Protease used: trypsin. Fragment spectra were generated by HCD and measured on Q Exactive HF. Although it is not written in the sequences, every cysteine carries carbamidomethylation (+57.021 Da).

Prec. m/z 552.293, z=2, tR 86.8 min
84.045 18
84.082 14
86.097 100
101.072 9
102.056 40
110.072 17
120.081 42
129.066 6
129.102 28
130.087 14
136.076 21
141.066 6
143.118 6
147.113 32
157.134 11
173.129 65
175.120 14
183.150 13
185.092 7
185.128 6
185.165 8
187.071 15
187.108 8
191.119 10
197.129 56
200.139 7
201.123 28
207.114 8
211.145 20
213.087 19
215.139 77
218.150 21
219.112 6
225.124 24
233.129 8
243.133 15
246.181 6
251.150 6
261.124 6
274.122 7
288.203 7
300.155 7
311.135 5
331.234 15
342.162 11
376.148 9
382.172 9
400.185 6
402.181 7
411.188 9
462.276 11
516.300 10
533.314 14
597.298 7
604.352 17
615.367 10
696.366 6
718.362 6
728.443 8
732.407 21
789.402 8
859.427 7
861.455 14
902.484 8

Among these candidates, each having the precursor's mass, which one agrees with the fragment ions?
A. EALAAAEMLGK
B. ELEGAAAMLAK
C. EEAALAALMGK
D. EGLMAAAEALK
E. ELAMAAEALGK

Result: B, ELEGAAAMLAK.

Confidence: 0.99
Fragment matches: imm(E-18) 84.045, imm(K-17) 84.082, imm(L/I) 86.097, internal GA-28 101.072, a1 102.056, internal GA 129.066, y1-18 129.102, y1-17 130.087, y1 147.113, internal LA-28 157.134, internal LA 185.128, internal EG 187.071, y2-18 200.139, y2-17 201.123, a2 215.139, y2 218.150, b2-18 225.124, b2 243.133, internal AAM 274.122, internal LEG 300.155, y3 331.234, b4-18 411.188, y4 462.276, y5 533.314, y6 604.352, y8 732.407, y9 861.455